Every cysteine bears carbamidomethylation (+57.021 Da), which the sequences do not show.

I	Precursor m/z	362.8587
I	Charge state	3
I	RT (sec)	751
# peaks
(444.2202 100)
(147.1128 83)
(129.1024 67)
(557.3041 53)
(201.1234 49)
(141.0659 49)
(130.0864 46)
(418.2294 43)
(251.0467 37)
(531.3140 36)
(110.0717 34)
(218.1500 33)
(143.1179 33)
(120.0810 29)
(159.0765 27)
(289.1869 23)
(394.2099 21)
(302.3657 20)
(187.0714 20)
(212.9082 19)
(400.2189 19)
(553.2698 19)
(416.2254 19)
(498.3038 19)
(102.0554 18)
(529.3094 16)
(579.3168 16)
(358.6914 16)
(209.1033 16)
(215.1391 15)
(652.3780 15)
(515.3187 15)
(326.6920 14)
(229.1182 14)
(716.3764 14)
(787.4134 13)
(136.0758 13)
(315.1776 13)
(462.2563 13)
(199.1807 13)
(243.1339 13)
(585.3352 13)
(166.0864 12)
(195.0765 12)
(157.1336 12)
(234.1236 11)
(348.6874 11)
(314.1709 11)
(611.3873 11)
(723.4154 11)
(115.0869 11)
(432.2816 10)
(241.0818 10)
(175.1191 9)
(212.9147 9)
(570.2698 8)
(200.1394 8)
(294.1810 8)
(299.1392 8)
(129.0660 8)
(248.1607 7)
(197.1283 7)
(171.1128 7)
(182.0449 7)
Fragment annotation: 147.1128 is y(1), 218.1500 is y(2), 432.2816 is y(4), 579.3168 is y(5), 716.3764 is y(6), 358.6914 is y(6)^2, 787.4134 is y(7), 394.2099 is y(7)^2, 187.0714 is b(2), 129.1024 is y(1)-18, 130.0864 is y(1)-17, 200.1394 is y(2)-18, 201.1234 is y(2)-17, 515.3187 is y(5)-64, 652.3780 is y(6)-64, 326.6920 is y(6)-64^2, 723.4154 is y(7)-64, 159.0765 is a(2), 110.0717 is imm H
First choice: ADIAHM[Oxidation]TLAK - 99%
Formula: C46H79N13O15S
Calculated mass: 1085.5539 Da
Explained intensity: 38%
Bond coverage: 7 of 9
Measured neutral mass: 1085.554 Da
Peptide ends: one end was not made by the enzyme
Residues the ladder does not order: A1-D2, T7-L8

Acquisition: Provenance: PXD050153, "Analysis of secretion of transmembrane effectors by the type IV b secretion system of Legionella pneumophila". The sample under study is from Legionella pneumophila. The protease here was trypsin. Acquisition: HCD on Q Exactive.